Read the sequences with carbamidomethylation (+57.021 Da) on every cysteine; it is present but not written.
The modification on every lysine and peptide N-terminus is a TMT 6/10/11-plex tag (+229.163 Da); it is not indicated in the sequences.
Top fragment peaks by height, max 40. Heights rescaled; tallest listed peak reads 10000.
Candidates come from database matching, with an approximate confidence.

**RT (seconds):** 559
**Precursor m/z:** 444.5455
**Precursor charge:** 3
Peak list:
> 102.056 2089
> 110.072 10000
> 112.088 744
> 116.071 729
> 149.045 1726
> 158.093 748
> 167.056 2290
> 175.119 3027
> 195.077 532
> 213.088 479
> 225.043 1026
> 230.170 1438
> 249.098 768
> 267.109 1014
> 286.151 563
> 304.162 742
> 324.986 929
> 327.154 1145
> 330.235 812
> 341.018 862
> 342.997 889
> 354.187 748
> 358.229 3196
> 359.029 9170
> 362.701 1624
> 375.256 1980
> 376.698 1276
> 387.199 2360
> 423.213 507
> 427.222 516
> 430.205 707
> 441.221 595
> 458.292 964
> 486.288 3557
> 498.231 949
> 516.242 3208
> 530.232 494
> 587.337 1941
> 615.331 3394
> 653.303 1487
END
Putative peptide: QQEHEM[+15.9949]ER
Estimated confidence: 99%
Mods: oxidation on M6
Chemical formula: C50[13C]4H87N16[15N]O20S
Precursor mass error: +0.6 ppm
Cleavages seen: 7 of 7
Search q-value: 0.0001
Protein's organism: Mus musculus
Observed mass: 1330.615 Da
Residues the ladder does not order: none
Peak assignments: y1 = 175.119; y2 = 304.162; b1 = 358.229; b2 = 486.288; b3 = 615.331; b4²⁺ = 376.698; b5²⁺ = 441.221; y1-NH3 = 158.093; y2-H2O = 286.151; y3-CH4SO = 387.199; y4-CH4SO = 516.242; y5-CH4SO = 653.303; a1 = 330.235; a2 = 458.292; a3 = 587.337; prec-CH4SO³⁺ = 423.213; int EH-H2O = 249.098; int EH = 267.109; immonium E = 102.056; immonium H = 110.072; immonium R-NH3 = 112.088; cleaved tag = 230.170

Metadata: Source species: Mus musculus. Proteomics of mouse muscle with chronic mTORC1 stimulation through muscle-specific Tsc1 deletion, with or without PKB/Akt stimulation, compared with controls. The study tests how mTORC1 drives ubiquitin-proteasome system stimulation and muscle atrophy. Proteins were subjected to digestion with trypsin. Which instrument? Q Exactive HF.